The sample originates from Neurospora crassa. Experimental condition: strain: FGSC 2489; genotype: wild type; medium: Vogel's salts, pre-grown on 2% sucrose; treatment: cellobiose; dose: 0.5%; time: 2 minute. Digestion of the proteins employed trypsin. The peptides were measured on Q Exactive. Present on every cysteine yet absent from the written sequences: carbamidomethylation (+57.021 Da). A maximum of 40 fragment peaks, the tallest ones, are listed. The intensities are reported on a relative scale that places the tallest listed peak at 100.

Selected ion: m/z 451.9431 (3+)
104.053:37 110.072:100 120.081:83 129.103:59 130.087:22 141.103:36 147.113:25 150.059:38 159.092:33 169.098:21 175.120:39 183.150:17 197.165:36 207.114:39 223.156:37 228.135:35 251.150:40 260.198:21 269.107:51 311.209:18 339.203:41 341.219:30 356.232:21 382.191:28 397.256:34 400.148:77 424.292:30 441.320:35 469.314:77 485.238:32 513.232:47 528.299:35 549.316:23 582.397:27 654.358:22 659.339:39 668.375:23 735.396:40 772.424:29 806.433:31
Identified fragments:
y1 +K	147.113
y2 +I	260.198
y3 +H	397.256
y4 +M	528.299
y5 +M	659.339
y6 +L	772.424
b3 +KLN	356.232
b4 +L	469.314
b5 +I	582.397
y1-18	129.103
y1-17	130.087
b3-17	339.203
a4	441.320
int. LNL	341.219
int. MHI	382.191
int. MMH	400.148
int. LMMH	513.232
imm M	104.053
imm H	110.072
Possible identities: {"KLNLILMMHIK": 0.99}
Chemical formula: C62H112N16O13S2 | Error: +2.8 ppm | Matched intensity: 52% | Backbone bonds with an ion: 8 of 10 | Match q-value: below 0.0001 | Protein's organism: Neurospora crassa | Measured neutral mass: 1352.807 Da